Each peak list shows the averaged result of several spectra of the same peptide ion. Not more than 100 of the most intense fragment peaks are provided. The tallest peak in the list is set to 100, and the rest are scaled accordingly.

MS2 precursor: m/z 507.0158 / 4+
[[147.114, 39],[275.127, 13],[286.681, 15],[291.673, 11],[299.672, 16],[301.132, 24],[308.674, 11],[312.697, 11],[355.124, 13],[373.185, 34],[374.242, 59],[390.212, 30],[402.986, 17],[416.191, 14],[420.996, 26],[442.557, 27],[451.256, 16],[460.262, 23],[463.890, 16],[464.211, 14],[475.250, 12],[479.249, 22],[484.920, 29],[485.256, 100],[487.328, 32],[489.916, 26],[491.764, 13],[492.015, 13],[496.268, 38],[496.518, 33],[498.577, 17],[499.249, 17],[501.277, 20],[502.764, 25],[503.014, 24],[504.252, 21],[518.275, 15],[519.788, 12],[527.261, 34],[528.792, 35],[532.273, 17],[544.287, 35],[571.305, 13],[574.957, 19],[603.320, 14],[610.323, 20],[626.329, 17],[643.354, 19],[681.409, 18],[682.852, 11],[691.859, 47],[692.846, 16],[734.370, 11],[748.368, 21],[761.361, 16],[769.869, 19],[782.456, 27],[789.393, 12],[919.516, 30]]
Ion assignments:
y1: 147.114
y4: 374.242
y5: 487.328
y6++: 312.697
y7: 681.409
y8: 782.456
y9: 919.516
y9++: 460.262
y10++: 528.792
y11++: 610.323
y12++: 691.859
b3: 416.191
b4: 544.287
b5: 643.354
b12++: 769.869
y9-H2O++: 451.256
y10-H2O++: 519.788
y12-H2O++: 682.852
b4-NH3: 527.261
b5-NH3: 626.329
b6-NH3: 789.393
b12-NH3++: 761.361
prec-NH3++++: 502.764
int. HH: 275.127
int. YH: 301.132
prec-NH3++++ iso1: 503.014
Assignment: (carb)-RTDKVYYHHTGHIGGIK
Confidence in the match: leaning
Could also be: RTDK(carb)VYYHHTGHIGGIK, doubtful

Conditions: Biological source: Escherichia coli. How were the ions fragmented? By HCD.